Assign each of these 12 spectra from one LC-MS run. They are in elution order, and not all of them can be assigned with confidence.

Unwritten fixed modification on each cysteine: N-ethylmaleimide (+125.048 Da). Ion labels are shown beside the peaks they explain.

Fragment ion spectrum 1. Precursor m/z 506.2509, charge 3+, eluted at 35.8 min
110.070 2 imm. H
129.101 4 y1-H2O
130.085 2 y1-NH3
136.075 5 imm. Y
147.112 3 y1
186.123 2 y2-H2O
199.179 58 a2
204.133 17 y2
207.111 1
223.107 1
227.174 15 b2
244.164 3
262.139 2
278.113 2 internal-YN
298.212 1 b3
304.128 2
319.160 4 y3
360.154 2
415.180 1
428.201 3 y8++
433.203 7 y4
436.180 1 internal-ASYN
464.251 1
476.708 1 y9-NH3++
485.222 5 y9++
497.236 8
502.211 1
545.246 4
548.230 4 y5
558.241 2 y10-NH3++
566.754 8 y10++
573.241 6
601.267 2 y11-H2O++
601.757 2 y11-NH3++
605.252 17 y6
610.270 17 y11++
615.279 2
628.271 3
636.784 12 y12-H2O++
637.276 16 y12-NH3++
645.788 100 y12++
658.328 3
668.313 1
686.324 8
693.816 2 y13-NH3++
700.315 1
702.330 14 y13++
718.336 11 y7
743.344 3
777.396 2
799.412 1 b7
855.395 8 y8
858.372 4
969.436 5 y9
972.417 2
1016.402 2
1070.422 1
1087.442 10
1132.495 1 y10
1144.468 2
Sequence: LIASYNHLGN[+0.9840]NDGK
Conf.: highly likely, 95%
Other candidates: LIASYNHLGNN[+0.9840]DGK (less likely, 5%)
These differ only in where the modification sits.
Molecular formula: C65H101N19O23; Theoretical neutral mass: 1515.7318 Da; Matched intensity: 82%; Measured neutral mass: 1515.731 Da

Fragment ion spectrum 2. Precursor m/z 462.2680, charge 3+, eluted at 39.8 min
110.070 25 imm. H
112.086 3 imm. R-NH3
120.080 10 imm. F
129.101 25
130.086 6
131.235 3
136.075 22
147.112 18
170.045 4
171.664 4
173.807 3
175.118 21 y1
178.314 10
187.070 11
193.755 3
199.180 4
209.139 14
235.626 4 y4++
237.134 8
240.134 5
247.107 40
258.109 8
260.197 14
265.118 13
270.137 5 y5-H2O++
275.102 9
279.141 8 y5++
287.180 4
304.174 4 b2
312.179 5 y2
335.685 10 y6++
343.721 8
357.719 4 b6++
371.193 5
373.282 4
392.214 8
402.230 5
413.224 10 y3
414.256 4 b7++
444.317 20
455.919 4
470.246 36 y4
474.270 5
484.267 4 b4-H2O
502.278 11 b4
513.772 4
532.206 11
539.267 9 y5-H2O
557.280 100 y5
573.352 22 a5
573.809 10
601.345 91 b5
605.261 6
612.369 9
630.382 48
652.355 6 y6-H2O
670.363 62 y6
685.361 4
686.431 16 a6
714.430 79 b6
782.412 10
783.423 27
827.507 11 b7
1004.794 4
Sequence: FRPTVILSGTHR via the M+1 peak
Conf.: almost certain, 99%
Other candidates: none close
Molecular formula: C62H102N20O16; Theoretical neutral mass: 1382.7783 Da; Matched intensity: 57%; Measured neutral mass: 1383.782 Da (M+1 peak)

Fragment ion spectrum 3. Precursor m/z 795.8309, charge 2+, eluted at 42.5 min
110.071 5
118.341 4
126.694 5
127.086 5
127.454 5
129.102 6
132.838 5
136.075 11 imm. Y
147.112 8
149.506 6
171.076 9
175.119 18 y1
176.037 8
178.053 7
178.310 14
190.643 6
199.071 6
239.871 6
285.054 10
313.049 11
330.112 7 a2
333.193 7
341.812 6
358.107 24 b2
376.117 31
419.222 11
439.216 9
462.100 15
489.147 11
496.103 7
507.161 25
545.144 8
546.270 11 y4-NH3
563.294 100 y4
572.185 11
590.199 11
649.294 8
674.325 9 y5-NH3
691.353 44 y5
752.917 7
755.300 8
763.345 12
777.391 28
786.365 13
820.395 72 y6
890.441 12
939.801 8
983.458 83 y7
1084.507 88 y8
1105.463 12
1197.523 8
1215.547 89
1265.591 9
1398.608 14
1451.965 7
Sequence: CEM[+15.9949]TYEQPQYR via the M+2 peak
Conf.: highly likely, 90%
Other candidates: none close
Molecular formula: C67H97N17O24S2; Theoretical neutral mass: 1587.6334 Da; Matched intensity: 48%; Measured neutral mass: 1589.647 Da (M+2 peak)

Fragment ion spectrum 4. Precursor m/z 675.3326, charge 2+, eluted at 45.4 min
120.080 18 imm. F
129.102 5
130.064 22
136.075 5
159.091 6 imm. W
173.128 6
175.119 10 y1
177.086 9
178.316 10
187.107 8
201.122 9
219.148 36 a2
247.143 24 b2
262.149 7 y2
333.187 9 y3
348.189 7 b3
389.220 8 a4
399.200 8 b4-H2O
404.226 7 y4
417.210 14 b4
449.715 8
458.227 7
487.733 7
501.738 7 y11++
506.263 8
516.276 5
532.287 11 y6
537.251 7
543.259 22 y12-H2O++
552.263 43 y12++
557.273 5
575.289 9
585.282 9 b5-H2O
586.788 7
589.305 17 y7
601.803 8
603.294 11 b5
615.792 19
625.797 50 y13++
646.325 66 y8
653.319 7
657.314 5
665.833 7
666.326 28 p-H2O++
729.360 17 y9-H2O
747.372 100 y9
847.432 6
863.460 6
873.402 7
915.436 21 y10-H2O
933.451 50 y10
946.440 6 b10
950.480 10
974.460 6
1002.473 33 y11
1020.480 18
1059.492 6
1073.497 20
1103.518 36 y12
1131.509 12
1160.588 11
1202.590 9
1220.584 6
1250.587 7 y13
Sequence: VFTS[-18.0106]WTGGGAAASR
Conf.: more likely than not, 80%
Other candidates: VFT[-18.0106]SWTGGGAAASR (less likely, 10%)
These differ only in where the modification sits.
From protein: Protease 1 (P15636); Measured neutral mass: 1348.651 Da

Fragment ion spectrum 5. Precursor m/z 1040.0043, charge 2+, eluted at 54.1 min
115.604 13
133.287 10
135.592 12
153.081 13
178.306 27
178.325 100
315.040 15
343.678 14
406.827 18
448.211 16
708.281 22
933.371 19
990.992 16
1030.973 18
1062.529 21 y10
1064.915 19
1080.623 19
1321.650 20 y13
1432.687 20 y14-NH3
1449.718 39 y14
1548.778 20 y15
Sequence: EMAAQVQSTASDLATQAQTK
Conf.: about even, 60%
Other candidates: none close
Measured neutral mass: 2077.994 Da

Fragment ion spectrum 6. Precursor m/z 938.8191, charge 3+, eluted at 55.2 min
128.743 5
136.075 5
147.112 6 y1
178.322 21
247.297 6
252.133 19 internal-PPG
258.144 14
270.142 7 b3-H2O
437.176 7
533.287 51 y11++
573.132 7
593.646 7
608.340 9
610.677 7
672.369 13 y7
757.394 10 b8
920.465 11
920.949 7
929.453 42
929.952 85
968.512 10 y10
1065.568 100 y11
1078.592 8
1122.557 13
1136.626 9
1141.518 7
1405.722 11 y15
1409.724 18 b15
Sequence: STVPPGAFPSAPQATPATAPPAQPAGQATK
Conf.: about even, 60%
Other candidates: none close
Measured neutral mass: 2813.435 Da

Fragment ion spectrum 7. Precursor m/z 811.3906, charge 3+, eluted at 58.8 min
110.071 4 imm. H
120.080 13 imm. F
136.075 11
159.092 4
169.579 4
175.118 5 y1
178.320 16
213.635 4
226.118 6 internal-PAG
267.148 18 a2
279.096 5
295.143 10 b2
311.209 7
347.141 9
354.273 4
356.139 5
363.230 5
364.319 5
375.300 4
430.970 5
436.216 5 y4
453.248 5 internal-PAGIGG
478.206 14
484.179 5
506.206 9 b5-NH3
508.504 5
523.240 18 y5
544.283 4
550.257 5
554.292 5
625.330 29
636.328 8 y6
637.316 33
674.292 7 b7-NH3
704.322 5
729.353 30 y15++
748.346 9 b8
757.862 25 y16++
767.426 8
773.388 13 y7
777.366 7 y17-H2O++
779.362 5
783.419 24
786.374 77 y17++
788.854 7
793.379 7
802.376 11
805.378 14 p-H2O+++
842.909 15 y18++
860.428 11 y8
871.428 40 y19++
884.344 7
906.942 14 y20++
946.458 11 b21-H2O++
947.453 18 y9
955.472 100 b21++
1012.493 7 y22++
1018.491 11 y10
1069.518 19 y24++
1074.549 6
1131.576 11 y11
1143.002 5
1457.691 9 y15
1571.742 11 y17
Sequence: FFGGNPAGIGGPGGDLASSHLSSSSR
Conf.: almost certain, 99%
Other candidates: none close
Molecular formula: C104H158N32O36; Theoretical neutral mass: 2431.1516 Da; Matched intensity: 67%; Measured neutral mass: 2431.150 Da

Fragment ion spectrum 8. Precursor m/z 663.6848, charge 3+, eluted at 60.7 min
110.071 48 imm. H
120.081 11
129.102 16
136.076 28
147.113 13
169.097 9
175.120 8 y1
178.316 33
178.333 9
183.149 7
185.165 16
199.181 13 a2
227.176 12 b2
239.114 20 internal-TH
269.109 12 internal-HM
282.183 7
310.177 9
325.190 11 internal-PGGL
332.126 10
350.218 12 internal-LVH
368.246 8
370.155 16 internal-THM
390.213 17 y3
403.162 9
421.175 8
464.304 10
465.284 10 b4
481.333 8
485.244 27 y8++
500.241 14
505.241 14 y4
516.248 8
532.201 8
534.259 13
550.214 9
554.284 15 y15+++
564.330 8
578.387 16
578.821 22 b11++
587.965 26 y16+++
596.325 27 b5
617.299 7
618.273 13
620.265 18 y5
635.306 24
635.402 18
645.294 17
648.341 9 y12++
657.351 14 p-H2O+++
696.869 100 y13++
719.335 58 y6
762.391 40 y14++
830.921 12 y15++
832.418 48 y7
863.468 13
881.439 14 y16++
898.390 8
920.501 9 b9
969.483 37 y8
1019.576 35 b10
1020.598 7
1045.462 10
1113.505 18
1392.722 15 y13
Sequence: LLTHMPGGLVHIVDDQSR via the M+1 peak
Conf.: almost certain, 99%
Other candidates: none close
Molecular formula: C86H142N26O26S; Theoretical neutral mass: 1987.0309 Da; Matched intensity: 63%; Measured neutral mass: 1988.033 Da (M+1 peak)

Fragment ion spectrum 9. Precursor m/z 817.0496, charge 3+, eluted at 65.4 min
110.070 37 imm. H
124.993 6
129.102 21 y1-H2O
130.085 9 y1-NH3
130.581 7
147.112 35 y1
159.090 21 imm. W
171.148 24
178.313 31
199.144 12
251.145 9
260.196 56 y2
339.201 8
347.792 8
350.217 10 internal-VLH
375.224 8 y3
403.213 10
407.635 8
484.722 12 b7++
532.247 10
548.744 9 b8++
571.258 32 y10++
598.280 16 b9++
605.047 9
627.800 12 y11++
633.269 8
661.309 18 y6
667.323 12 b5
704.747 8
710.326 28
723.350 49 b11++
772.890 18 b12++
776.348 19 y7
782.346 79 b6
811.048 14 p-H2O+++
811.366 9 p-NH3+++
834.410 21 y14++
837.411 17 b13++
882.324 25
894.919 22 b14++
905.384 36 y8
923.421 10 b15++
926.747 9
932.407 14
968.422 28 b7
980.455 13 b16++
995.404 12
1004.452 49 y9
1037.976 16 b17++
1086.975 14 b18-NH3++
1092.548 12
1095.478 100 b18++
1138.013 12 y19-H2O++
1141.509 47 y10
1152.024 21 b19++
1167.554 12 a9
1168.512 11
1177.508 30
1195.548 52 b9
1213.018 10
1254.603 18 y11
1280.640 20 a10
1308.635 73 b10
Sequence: RFEAYDWQVLHVEN[+0.9840]GNDDLK
Conf.: almost certain, 99%
Other candidates: none close
Molecular formula: C109H157N29O36; Theoretical neutral mass: 2448.1346 Da; Matched intensity: 78%; Measured neutral mass: 2448.127 Da

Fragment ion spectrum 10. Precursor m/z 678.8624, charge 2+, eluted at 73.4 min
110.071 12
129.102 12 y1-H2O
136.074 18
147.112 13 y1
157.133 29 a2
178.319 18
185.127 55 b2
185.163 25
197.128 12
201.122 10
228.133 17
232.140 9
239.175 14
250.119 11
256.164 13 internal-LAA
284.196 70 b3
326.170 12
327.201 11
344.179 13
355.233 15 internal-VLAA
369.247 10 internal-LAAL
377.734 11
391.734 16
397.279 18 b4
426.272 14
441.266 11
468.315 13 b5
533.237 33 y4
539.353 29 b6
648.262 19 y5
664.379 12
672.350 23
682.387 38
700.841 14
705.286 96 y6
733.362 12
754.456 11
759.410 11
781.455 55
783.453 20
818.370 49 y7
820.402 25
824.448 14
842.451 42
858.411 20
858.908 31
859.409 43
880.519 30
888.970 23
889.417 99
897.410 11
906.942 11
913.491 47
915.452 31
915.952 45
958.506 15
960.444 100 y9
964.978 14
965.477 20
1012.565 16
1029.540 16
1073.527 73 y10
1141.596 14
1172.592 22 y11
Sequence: ALVLAALGN[+0.9840]GTCK
Conf.: almost certain, 99%
Other candidates: none close
Molecular formula: C59H101N15O19S; Theoretical neutral mass: 1355.7119 Da; Matched intensity: 40%; Measured neutral mass: 1355.710 Da

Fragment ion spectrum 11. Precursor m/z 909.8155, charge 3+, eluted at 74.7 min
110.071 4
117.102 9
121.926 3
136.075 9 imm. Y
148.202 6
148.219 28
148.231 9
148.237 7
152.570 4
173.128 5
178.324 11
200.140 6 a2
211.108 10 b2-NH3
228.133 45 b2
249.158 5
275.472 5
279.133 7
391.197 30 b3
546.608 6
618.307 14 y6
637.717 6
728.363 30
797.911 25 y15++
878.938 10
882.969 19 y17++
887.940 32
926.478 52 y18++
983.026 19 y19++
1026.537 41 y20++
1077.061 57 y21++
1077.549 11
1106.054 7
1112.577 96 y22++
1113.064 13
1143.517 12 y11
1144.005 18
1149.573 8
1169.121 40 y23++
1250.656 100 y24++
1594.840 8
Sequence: VQYLATSLSGLPVRVPGQQDGLEN[+0.9840]GK
Conf.: more likely than not, 75%
Other candidates: none close
Measured neutral mass: 2726.425 Da

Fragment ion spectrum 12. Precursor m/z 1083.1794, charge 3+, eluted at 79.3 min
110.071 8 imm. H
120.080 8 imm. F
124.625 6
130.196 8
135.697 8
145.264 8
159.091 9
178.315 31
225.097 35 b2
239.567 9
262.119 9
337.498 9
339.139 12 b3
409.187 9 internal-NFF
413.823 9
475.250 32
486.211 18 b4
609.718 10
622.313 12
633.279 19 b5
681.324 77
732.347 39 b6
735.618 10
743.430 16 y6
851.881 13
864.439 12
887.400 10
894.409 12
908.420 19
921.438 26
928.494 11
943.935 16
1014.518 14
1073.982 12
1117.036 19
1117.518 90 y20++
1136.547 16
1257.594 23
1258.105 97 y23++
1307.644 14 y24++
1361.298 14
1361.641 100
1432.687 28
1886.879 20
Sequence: SHNFFVPAIPSSSPSEFSHFDAN[+0.9840]PQFVPR via the M+1 peak
Conf.: highly likely, 90%
Other candidates: none close
Molecular formula: C150H208N38O44; Theoretical neutral mass: 3245.5207 Da; Matched intensity: 37%; Measured neutral mass: 3246.516 Da (M+1 peak)

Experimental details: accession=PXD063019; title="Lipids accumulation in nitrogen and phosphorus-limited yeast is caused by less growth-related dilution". Species listed for the study: Yarrowia lipolytica and Rhodotorula toruloides. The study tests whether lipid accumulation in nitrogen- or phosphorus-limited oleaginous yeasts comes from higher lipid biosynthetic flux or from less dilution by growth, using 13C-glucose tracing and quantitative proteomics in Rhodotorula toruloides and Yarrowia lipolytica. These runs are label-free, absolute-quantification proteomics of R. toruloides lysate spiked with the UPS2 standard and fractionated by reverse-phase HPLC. Cryomilled cells lysed in SDS, reduced, NEM-alkylated, methanol-chloroform precipitated, UPS2 spiked, LysC/trypsin digested, medium-pH reverse-phase fractionated into 24 fractions; label-free DDA on nLC-1200 with Orbitrap Fusion Lumos, 90-min gradient. The sample: strain: IFO0880; material: cells; method: label-free data-dependent acquisition, Orbitrap Fusion Lumos. The proteins underwent trypsin digestion. The fragments were produced by HCD.